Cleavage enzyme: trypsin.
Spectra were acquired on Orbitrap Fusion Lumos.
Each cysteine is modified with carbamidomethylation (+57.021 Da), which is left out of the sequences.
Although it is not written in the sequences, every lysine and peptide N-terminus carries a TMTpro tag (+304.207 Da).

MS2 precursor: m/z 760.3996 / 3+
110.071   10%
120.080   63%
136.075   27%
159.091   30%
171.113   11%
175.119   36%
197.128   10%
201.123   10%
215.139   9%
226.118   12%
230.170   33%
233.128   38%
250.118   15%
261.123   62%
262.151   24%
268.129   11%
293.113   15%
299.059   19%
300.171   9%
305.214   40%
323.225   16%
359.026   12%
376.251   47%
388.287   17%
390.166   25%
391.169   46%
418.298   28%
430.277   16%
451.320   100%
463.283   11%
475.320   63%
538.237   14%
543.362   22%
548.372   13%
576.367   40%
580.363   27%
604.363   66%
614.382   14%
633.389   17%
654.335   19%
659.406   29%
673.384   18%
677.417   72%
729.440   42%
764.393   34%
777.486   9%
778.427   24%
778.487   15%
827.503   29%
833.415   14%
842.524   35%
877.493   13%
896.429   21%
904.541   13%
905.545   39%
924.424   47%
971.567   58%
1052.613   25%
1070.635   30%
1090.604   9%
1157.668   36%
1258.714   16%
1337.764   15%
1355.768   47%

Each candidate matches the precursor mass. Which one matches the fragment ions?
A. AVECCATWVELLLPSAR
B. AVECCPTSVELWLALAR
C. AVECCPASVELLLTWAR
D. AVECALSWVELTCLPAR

Option B.

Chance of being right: 99%
What each peak is: 175.119 y1+, 430.277 y4+, 543.362 y5+, 729.440 y6+, 842.524 y7+, 971.567 y8+, 1070.635 y9+, 1157.668 y10+, 1258.714 y11+, 1355.768 y12+, 376.251 b1+, 475.320 b2+, 604.363 b3+, 764.393 b4+, 924.424 b5+, 1337.764 y12-H2O+, 576.367 a3+, 896.429 a5+, 159.091 Imm-W, 305.214 tag ion